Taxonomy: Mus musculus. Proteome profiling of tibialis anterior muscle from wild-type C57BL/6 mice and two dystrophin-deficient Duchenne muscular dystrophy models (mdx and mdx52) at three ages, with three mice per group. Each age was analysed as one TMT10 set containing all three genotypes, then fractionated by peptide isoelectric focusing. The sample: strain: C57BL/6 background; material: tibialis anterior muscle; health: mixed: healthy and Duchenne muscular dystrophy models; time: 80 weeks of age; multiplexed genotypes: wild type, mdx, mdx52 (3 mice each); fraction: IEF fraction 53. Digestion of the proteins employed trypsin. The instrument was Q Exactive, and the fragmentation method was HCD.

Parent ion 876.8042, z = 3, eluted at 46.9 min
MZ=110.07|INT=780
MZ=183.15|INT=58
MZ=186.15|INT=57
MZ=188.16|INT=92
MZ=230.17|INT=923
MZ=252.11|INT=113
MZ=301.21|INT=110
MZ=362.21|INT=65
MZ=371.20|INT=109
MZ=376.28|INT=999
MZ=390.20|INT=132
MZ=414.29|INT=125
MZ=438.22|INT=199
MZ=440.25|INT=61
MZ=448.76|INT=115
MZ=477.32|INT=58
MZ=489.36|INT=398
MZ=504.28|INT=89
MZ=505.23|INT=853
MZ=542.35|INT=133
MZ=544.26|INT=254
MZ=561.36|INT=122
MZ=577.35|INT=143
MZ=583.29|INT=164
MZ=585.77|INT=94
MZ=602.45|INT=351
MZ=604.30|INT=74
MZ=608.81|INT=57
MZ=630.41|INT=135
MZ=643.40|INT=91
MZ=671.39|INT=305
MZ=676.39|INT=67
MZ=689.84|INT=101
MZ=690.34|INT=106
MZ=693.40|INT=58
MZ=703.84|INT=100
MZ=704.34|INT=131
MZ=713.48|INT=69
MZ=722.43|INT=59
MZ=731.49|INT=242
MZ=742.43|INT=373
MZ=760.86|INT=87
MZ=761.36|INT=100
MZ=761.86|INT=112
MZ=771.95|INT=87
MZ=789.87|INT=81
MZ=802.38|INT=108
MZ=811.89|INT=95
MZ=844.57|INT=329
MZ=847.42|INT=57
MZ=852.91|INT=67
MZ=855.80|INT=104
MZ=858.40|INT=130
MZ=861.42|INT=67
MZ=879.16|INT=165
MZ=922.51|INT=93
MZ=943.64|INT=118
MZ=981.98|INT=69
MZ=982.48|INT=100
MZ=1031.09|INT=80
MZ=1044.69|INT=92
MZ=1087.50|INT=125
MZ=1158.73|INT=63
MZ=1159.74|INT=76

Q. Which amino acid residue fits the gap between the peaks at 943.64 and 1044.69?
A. The residue mass of threonine (T) is 101.05, which matches the gap of 101.05.

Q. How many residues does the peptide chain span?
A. 18 amino acid residues.

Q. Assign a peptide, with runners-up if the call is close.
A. [+229.1629]-C[+57.0215]DVRDPDM[+15.9949]VHNTVLELIK[+229.1629]
How sure: 0.99
Not ruled out: n/a

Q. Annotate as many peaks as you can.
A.
ion	m/z
imm. H	110.07
whole tag	230.17
internal HN	252.11
a1	362.21
internal DVR	371.20
y1	376.28
b1	390.20
b5++	438.22
y2	489.36
b2	505.23
b7++	544.26
y3	602.45
b3	604.30
y4-H2O	713.48
y4	731.49
y5	844.57
b5-NH3	858.40
y6	943.64
y7	1044.69
b7	1087.50
y8	1158.73
y8 isotope	1159.74

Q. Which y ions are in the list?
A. y1, y2, y3, y4, y5, y6, y7 and y8.

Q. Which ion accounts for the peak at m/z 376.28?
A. Ion: y1. m/z: 376.28. Corresponds to the last residue (K), charge 1+.

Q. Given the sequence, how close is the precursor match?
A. Referenced to the computed m/z of 876.8012, the error is +3.5 ppm.

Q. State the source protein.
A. 2,4-dienoyl-CoA reductase [(3E)-enoyl-CoA-producing], mitochondrial (Decr1, Q9CQ62), residues 116 to 133.